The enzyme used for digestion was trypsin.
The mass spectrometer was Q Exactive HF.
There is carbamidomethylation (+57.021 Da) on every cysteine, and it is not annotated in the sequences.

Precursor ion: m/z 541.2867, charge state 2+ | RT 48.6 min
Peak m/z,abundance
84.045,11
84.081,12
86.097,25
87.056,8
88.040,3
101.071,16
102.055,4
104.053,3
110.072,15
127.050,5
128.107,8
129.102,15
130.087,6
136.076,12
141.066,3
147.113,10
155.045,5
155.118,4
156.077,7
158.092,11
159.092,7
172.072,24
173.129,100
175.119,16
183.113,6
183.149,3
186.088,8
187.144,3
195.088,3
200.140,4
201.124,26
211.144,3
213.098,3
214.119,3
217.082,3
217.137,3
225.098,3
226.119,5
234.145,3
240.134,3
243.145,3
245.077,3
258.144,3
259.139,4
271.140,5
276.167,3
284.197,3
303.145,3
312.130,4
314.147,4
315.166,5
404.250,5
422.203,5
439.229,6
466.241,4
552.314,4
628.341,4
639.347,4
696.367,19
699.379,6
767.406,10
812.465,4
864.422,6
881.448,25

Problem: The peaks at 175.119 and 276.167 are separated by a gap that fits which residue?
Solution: The gap equals 101.048 and corresponds to threonine (T), which has a residue mass of 101.048.

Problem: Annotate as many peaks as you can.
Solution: L/I immonium (86.10), N immonium (87.06), Y immonium (136.08), y1-NH3 (158.09), a2 (173.13), y1 (175.12), b2-H2O (183.11), internal NA (186.09), b2 (201.12), internal VN (214.12), internal GSI-H2O (240.13), internal GSI (258.14), y2-NH3 (259.14), y2 (276.17), b3 (315.17), y3-NH3 (422.20), y3 (439.23), y4 (552.31), y5 (639.35), y6 (696.37), y7 (767.41), y8-NH3 (864.42), y8 (881.45)

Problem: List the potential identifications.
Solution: TVNAGSIYTR (99%)